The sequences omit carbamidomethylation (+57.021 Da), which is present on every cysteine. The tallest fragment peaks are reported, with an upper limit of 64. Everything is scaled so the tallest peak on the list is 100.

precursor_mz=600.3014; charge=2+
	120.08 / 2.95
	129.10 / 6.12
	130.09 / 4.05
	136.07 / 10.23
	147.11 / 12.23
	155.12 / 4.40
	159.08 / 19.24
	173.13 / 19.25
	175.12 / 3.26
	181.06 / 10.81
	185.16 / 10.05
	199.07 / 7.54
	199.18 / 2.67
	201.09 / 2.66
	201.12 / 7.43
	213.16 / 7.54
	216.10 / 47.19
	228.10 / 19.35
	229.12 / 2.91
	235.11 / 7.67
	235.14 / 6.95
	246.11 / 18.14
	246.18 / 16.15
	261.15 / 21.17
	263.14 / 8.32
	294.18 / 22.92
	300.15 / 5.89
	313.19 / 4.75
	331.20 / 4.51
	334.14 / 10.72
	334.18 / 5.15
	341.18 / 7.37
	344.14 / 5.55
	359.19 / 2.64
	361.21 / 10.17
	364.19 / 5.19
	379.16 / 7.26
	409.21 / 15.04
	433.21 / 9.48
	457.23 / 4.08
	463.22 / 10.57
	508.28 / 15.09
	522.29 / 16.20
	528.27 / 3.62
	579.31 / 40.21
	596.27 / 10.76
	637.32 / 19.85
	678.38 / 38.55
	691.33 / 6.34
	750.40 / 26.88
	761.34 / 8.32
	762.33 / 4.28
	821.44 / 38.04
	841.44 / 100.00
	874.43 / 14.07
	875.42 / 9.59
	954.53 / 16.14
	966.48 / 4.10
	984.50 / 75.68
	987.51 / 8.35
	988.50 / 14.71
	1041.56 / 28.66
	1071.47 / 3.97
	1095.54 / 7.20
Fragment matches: y1 147.11, y2 294.18, y3 409.21, y4 522.29, y5 637.32, y6 750.40, y7 821.44, y8 984.50, b2 216.10, b3 379.16, y1-18 129.10, y1-17 130.09, y8-18 966.48, b2-17 199.07, internal-ALD 300.15, internal-DID 344.14, internal-YALD 463.22, imm. F 120.08, imm. Y 136.07
Putative peptide: SQYALDIDFK (confidence 99%)
PTMs: none
Elemental formula: C55H82N12O18
Precursor mass error: +1.0 ppm
Bonds covered: 8 of 9
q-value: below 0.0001
Order not shown by the fragments: S1-Q2

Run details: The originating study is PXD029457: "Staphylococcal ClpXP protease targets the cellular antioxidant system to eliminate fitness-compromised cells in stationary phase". The sample analysed here came from Staphylococcus aureus. The protein sample was treated with trypsin for digestion. Instrument: Orbitrap Fusion Lumos.